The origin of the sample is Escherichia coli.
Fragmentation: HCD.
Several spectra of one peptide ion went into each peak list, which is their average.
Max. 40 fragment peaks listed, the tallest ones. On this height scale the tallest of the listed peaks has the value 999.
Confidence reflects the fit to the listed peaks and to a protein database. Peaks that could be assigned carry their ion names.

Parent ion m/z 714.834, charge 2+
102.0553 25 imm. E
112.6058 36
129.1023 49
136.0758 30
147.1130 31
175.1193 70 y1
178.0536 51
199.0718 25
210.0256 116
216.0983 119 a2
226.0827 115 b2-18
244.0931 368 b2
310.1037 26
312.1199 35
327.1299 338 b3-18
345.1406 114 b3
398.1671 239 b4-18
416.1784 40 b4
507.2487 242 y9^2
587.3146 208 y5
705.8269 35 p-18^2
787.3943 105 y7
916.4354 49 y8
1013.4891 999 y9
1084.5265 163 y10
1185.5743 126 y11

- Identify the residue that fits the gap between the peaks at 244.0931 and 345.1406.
  The residue matching the gap of 101.0475 is threonine (T), residue mass 101.0477.

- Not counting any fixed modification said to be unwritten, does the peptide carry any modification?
  No modifications to list.

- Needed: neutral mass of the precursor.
  Neutral mass: 1427.653 Da; formula: (m/z − 1.00728) × 2.

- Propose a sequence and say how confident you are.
  NETAPEAEPSVER
Reliability: almost certain, 99%

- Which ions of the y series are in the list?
  y1, y5, y7, y8, y9, y10 and y11.

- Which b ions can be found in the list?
  b2, b3 and b4.